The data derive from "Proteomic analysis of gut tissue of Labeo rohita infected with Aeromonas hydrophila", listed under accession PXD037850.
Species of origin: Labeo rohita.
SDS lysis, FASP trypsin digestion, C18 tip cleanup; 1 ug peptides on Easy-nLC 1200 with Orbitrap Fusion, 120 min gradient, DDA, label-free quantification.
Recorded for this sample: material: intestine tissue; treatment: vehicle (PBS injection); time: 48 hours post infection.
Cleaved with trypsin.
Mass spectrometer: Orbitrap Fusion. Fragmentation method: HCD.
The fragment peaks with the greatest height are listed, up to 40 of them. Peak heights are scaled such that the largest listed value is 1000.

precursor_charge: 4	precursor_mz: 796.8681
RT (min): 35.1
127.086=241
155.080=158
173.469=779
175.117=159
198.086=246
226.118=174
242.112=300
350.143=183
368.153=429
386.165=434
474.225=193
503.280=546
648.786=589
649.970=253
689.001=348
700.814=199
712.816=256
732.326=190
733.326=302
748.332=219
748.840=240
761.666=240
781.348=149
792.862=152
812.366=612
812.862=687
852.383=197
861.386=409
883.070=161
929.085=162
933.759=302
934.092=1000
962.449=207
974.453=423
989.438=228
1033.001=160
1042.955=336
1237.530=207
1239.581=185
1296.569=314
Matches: {"GPSGSPGPDGNKGEPGAVGAAGAP[+15.9949]GHQGAAGMP[+15.9949]GER": "40%"}
Peaks accounted for: [(812.862, "y18^2 13C"), (812.366, "y18^2"), (648.786, "y13^2"), (386.165, "b5"), (368.153, "b5-H2O"), (974.453, "y22^2"), (861.386, "y9"), (1296.569, "y13"), (733.326, "y7"), (933.759, "y31^3"), (242.112, "b3"), (712.816, "y15^2"), (649.970, "y22^3"), (127.086, "a2"), (748.840, "y16^2 13C"), (989.438, "y10"), (748.332, "y16^2"), (1237.530, "b14"), (474.225, "y4"), (226.118, "internal PGA"), (175.117, "y1"), (155.080, "b2")]